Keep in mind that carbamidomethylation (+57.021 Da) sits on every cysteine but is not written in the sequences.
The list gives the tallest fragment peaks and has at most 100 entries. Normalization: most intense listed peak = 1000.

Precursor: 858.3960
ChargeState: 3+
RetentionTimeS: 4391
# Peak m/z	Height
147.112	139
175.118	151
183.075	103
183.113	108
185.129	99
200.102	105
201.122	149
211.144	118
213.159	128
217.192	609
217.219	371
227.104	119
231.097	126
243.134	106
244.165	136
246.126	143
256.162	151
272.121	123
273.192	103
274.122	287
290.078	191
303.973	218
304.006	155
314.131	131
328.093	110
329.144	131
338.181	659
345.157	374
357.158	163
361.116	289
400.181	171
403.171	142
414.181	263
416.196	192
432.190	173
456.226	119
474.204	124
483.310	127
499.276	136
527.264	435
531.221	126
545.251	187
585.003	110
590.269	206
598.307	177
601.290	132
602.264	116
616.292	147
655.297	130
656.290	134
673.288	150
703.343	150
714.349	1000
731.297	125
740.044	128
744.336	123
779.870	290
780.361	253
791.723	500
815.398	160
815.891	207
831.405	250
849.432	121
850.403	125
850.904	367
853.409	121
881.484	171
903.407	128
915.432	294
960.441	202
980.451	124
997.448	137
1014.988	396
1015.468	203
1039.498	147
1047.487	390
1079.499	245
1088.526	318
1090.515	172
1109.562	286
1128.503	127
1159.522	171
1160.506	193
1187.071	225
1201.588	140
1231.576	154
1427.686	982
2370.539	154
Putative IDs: {"AALCEAQEAAMPEIQEQIHDYR": 0.99}
Modifications: only the fixed ones
Molecular formula: C108H169N31O38S2
Backbone bonds with an ion: 16 of 21
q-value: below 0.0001
Stretches of unproven order: A1-L3, A6-Q7, P12-E13, H19-D20
Fragment matches:
| m/z | ion |
|---|---|
| 175.118 | y1 |
| 256.162 | b3 |
| 272.121 | int(EAA) |
| 274.122 | int(AAM) |
| 329.144 | int(EAQ) |
| 338.181 | y2 |
| 345.157 | int(ALC) |
| 361.116 | int(CEA) |
| 400.181 | int(AQEA) |
| 416.196 | b4 |
| 474.204 | int(ALCE) |
| 590.269 | y4 |
| 601.290 | y9^2 |
| 703.343 | y5 |
| 714.349 | y11^2 |
| 744.336 | b7 |
| 779.870 | y12^2 |
| 815.398 | y13^2 |
| 831.405 | y6 |
| 850.904 | y14^2 |
| 915.432 | y15^2 |
| 960.441 | y7 |
| 997.448 | b10-18 |
| 1014.988 | y17^2 |
| 1015.468 | b10 |
| 1079.499 | y18^2 |
| 1088.526 | y8 |
| 1128.503 | b11-18 |
| 1159.522 | y19^2 |
| 1201.588 | y9 |
| 1427.686 | y11 |

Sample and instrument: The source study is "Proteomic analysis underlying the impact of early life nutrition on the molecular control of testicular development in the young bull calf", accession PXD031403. The origin of the sample is Bos taurus. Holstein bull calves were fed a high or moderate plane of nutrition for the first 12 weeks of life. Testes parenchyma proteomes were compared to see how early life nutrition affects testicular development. The sample: material: testes parenchyma. Protease for the digest: trypsin. Instrument = Q Exactive; fragmentation = HCD.